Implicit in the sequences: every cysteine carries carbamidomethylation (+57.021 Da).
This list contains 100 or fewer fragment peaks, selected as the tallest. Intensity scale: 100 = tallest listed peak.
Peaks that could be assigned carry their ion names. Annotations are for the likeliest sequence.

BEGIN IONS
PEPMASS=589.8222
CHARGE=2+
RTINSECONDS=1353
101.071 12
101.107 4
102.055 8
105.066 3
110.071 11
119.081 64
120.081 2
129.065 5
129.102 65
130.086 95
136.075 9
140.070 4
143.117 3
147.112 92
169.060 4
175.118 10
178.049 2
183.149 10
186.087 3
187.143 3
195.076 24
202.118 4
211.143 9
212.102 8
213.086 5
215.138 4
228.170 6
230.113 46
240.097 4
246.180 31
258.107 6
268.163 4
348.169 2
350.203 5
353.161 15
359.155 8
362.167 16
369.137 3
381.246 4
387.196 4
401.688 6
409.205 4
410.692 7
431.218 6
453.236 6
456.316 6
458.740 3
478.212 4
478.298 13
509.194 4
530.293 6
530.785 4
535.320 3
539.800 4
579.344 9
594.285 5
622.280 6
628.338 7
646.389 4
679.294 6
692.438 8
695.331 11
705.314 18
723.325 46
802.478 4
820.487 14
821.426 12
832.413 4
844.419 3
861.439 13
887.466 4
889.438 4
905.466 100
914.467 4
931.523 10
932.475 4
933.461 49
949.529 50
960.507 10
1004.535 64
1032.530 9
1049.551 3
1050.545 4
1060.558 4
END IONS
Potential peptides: not identified

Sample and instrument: Sample: Equus caballus. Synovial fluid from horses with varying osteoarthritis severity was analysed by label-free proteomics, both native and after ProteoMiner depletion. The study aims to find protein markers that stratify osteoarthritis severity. The peptides result from digestion with trypsin. For these measurements the instrument was Q Exactive.